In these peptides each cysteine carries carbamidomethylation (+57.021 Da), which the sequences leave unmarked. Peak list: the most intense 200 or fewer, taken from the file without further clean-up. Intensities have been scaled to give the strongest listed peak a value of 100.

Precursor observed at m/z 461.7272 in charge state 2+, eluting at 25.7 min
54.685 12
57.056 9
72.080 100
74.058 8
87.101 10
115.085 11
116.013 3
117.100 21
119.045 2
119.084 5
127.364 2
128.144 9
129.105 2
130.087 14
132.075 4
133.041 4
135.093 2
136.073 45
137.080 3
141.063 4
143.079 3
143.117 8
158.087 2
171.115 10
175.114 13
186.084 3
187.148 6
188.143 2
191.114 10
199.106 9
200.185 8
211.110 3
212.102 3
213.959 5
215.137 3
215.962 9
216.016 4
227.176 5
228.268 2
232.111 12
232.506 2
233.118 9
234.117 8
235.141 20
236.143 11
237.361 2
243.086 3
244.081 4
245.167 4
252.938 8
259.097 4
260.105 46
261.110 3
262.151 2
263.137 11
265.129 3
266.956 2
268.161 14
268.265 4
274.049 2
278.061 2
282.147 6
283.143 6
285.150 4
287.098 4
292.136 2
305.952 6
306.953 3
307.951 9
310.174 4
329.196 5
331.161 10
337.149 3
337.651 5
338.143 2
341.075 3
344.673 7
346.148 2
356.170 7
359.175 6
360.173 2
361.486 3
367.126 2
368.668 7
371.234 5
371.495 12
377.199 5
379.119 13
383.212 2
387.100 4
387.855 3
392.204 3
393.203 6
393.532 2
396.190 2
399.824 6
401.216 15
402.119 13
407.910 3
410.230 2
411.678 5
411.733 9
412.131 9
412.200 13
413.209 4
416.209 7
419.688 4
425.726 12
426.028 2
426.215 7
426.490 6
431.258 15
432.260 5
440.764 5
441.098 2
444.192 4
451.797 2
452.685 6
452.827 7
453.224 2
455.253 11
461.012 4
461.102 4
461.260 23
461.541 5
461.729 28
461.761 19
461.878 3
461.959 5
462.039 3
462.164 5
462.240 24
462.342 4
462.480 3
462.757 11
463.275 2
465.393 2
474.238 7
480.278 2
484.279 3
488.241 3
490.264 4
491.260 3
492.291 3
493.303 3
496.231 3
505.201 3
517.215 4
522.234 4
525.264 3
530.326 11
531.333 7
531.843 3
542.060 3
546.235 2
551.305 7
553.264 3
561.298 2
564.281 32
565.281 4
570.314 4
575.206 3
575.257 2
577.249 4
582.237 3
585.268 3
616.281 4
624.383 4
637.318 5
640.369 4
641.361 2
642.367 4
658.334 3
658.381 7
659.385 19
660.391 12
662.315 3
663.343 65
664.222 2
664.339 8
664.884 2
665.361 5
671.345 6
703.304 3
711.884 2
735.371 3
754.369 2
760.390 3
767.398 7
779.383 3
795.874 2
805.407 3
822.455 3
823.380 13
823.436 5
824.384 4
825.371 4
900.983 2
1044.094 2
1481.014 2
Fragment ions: 72.080 -> Imm-V; 663.343 -> y5+; 260.105 -> b2+; 136.073 -> Imm-Y; 564.281 -> y4+; 461.729 -> parent++; 401.216 -> y3+; 412.200 -> y6++; 823.380 -> y6+; 232.111 -> a2+; 359.175 -> b3+; 522.234 -> b4+; 824.384 -> y6+ 13C; 565.281 -> y4+ 13C; 261.110 -> b2+ 13C; 383.212 -> y3-H2O+
Candidate: VCVYPER
Certainty: moderate, 80%

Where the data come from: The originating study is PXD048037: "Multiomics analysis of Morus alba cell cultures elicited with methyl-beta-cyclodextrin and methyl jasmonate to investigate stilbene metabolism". Biological source: Morus alba. The protease here was trypsin. Instrument used: 6550 iFunnel Q-TOF LC/MS. Fragmentation used: CID.